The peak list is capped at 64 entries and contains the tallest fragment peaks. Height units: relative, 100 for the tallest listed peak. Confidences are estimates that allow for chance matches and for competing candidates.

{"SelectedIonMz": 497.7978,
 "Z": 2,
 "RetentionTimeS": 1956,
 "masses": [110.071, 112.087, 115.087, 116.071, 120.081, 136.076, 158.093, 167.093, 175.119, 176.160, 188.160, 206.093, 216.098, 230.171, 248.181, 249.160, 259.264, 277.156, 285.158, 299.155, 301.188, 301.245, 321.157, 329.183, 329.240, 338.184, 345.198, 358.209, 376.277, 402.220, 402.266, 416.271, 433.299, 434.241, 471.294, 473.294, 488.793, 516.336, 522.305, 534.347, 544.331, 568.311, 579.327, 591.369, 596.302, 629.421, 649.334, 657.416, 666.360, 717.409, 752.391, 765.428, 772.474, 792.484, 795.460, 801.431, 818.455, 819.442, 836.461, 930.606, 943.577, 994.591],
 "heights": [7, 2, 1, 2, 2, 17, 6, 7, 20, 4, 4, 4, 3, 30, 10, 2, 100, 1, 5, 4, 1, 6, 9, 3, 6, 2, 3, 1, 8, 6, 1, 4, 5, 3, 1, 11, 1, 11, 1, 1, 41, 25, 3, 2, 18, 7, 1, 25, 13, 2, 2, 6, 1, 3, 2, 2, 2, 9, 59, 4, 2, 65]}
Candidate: [+229.1629]-VSGALYR - 0.99
Chemical formula: C42[13C]4H76N11[15N]O12
Monoisotopic mass: 993.5810 Da
Intensity explained: 47%
Bond coverage: 6 of 6
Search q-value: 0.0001
Taxon: Bacillus subtilis
Measured neutral mass: 993.581 Da
Peak annotations: 994.591 parent, 544.331 b4, 230.171 intact tag, 657.416 b5, 175.119 y1, 136.076 immonium Y, 666.360 y6, 473.294 b3, 516.336 a4, 321.157 y2-17, 629.421 a5, 329.240 b1, 301.245 a1, 158.093 y1-17, 416.271 b2, 216.098 internal-SGA, 434.241 y3-17, 329.183 internal-SGAL, 579.327 y5, 338.184 y2, 112.087 immonium R-17, 649.334 y6-17, 488.793 parent-18^2, 522.305 y4

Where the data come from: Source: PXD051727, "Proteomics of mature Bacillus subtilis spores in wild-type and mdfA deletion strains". Sample origin: Bacillus subtilis PY79. For digestion, trypsin was used. Instrument = Orbitrap Fusion.